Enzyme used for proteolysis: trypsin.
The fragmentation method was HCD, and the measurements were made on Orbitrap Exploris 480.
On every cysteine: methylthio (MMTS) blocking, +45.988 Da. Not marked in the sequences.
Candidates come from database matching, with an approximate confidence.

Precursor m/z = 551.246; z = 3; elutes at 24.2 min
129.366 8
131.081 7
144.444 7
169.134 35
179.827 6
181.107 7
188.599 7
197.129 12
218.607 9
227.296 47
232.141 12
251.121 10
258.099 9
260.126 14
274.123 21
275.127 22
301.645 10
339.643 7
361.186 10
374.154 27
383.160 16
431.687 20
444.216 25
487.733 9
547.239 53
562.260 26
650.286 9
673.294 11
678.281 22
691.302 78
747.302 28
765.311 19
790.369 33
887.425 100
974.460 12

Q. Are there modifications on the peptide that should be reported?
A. Nope.

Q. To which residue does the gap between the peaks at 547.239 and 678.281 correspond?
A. They sit 131.042 apart, and that matches methionine (M) (residue mass 131.040).

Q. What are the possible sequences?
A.
1. HHGSQMSPVENSEGR (very high, 99%)

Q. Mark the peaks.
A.
- int PV-CO, 169.13
- int PV, 197.13
- y2, 232.14
- b5²⁺, 274.12
- b2, 275.13
- b6²⁺, 339.64
- y3, 361.19
- b7-H2O²⁺, 374.15
- b7²⁺, 383.16
- b8²⁺, 431.69
- y8²⁺, 444.22
- y9²⁺, 487.73
- b5, 547.24
- y5, 562.26
- a6, 650.29
- y6-H2O, 673.29
- b6, 678.28
- y6, 691.30
- b7-H2O, 747.30
- b7, 765.31
- y7, 790.37
- y8, 887.43
- y9, 974.46